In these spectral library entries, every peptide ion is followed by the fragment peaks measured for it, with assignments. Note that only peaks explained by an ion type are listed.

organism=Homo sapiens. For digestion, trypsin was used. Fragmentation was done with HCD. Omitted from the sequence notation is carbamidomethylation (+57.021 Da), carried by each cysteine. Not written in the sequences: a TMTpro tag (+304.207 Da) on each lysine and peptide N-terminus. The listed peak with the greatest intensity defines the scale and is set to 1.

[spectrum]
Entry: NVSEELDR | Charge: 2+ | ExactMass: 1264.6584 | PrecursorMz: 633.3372
M/Z,relative abundance,Ion
976.525,0.05,b6
863.444,0.24,b5
847.414,0.10,y7
835.449,0.04,a5
748.347,0.10,y6
734.401,0.18,b4
706.407,0.04,a4
661.315,0.03,y5
624.826,0.04,precursor-NH3²⁺
624.331,0.03,precursor-H2O²⁺
605.359,0.10,b3
587.348,0.03,b3-H2O
532.272,0.18,y4
518.327,0.11,b2
490.333,0.04,a2
419.258,0.14,b1
403.230,0.19,y3
391.264,0.03,a1
386.204,0.03,y3-NH3
346.125,0.05,int(SEE)
305.216,0.02,intact tag
290.146,0.05,y2
273.119,0.11,y2-NH3
175.119,1.00,y1
158.092,0.10,y1-NH3
157.108,0.03,y1-H2O
112.087,0.06,imm R-NH3
How sure: very high, 99%

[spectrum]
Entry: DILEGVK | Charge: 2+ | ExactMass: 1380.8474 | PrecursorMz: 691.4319
M/Z,relative abundance,Ion
962.622,0.22,y6
931.544,0.43,b6
903.550,0.14,a6
849.536,0.28,y5
832.474,0.56,b5
775.453,0.54,b4
747.455,0.07,a4
736.454,0.36,y4
718.444,0.08,y4-H2O
646.410,0.45,b3
618.422,0.08,a3
607.411,0.65,y3
550.390,0.18,y2
533.327,0.51,b2
505.332,0.14,a2
451.321,0.89,y1
420.243,1.00,b1
305.215,0.47,intact tag
How sure: very high, 99%